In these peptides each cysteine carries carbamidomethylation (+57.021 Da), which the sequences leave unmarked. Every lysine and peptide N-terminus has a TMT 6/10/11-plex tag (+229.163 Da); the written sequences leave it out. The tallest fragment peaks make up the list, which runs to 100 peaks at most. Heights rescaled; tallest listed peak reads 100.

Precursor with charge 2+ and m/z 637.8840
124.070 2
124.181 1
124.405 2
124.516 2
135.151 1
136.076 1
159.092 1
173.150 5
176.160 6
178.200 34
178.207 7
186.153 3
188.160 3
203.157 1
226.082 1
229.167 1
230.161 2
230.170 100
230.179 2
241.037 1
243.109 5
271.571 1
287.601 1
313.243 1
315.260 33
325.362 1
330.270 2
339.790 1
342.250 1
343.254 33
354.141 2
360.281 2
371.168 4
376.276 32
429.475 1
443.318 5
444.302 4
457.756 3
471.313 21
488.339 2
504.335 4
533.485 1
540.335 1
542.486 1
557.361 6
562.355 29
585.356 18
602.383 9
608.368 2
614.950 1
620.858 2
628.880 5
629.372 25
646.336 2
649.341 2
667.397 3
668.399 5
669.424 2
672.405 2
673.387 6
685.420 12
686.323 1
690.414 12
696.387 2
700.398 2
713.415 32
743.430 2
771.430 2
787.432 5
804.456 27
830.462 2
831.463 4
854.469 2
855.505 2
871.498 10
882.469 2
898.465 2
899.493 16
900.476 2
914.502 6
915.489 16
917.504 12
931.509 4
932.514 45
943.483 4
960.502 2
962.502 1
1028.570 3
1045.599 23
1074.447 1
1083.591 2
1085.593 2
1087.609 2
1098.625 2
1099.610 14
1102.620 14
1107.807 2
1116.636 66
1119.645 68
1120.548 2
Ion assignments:
immonium Y: 136.076
tag ion: 230.170
a1: 315.260
b1: 343.254
y1: 376.276
a2: 443.318
b2: 471.313
y3: 504.335
b3: 608.368
p-H2O++: 628.880
p-NH3++: 629.372
y4: 667.397
b4: 771.430
y5-NH3: 787.432
y5: 804.456
a6: 871.498
b6-NH3: 882.469
b6: 899.493
y6-NH3: 915.489
y6: 932.514
Potential peptides:
1) IQHYAGK 95%
Calculated mass: 1273.7549 Da
Precursor error: -1.1 ppm
Backbone bonds with an ion: 5 of 6
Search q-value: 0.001
Protein match: Unconventional myosin-Ib (Myo1b, P46735)
Position in protein: 512-518
Species: Mus musculus
Observed mass: 1273.753 Da
Order not shown by the fragments: A5-G6

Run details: The sample comes from Mus musculus. Experimental condition: run type: fraction series; material: liver; genotype: Hlcs floxed; time: 24 h fasted; tmt mix: eGFP-injected control and iCre-injected Hlcs liver knockout; fraction: 11. Digest: trypsin. These are HCD spectra acquired on Orbitrap Fusion Lumos.